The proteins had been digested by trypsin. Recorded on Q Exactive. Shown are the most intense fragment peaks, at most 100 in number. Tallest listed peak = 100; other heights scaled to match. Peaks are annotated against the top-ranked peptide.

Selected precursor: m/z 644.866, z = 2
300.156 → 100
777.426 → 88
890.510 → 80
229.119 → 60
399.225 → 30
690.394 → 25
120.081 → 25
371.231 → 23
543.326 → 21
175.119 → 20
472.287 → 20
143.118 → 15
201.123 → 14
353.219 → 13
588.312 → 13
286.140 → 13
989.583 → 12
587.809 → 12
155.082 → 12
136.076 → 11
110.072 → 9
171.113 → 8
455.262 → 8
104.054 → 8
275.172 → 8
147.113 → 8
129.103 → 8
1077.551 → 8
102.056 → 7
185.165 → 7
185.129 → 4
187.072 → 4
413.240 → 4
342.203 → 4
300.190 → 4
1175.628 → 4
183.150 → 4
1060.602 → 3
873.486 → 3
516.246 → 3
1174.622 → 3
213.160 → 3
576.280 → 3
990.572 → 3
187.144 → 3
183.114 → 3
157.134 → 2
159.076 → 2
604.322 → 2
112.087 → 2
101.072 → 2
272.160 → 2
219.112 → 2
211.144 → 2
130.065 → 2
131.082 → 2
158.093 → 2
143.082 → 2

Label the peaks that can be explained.
b3: 300.156
y7: 777.426
y8: 890.510
b2: 229.119
b4: 399.225
y6: 690.394
immonium F: 120.081
a4: 371.231
y5: 543.326
y1: 175.119
y4: 472.287
internal AV-CO: 143.118
a2: 201.123
internal DAV: 286.140
y9: 989.583
internal AV: 171.113
y4-NH3: 455.262
internal VI-CO: 185.165
internal DA: 187.072
internal VIS: 300.190
internal PL-CO: 183.150
y8-NH3: 873.486
internal VI: 213.160
internal DA-CO: 159.076
immonium R-NH3: 112.087
a3: 272.160
internal FA: 219.112
internal PL: 211.144
y1-NH3: 158.093

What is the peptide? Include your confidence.
LDAVISFAPLSR (almost certain)

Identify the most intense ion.
At m/z 300.156 the ion is b3, which denotes the first 3 residues (LDA), charge 1+.

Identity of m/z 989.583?
The annotation at m/z 989.583 is y9, which stands for the last 9 residues (VISFAPLSR), charge 1+.

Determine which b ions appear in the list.
b2, b3 and b4.